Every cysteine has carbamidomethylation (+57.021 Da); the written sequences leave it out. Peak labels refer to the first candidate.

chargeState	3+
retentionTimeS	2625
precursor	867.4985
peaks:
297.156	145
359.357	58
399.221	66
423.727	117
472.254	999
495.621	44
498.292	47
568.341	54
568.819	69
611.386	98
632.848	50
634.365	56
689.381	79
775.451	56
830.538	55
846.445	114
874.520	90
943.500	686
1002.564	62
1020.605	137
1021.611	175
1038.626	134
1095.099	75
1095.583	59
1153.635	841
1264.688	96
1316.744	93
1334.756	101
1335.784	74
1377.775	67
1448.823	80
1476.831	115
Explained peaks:
m/z 472.254: y9++
m/z 1153.635: y11+
m/z 943.500: y9+
m/z 1021.611: b10-H2O+ 13C
m/z 297.156: int. PAAG
m/z 1020.605: b10-H2O+
m/z 1038.626: b10+
m/z 423.727: y8++
m/z 846.445: y8+
m/z 1334.756: b14+
m/z 1316.744: b14-H2O+
m/z 689.381: y14-NH3++
m/z 399.221: b4+
m/z 634.365: y6+
m/z 498.292: b5+
Ranking:
- VEGLVLLNTVPAAGLPLPPDAAGLFR: good
Formula: C121H198N30O33; Theoretical neutral mass: 2599.4738 Da; Mass error: -0.0 ppm; Precursor neutral mass: 2599.474 Da

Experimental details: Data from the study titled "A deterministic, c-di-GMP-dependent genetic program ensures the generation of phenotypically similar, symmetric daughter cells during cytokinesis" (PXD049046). Sample origin: Myxococcus xanthus. Sample conditions: material: cells; treatment: biotin 100 µM and cephalexin 35 µg/ml; time: 4 h; medium: 1% CTT liquid medium; extract: streptavidin enrichment of biotinylated proteins, on-bead tryptic digest. Digestion of the proteins employed trypsin. Tandem mass spectra were obtained on Orbitrap Exploris 480 by means of HCD fragmentation.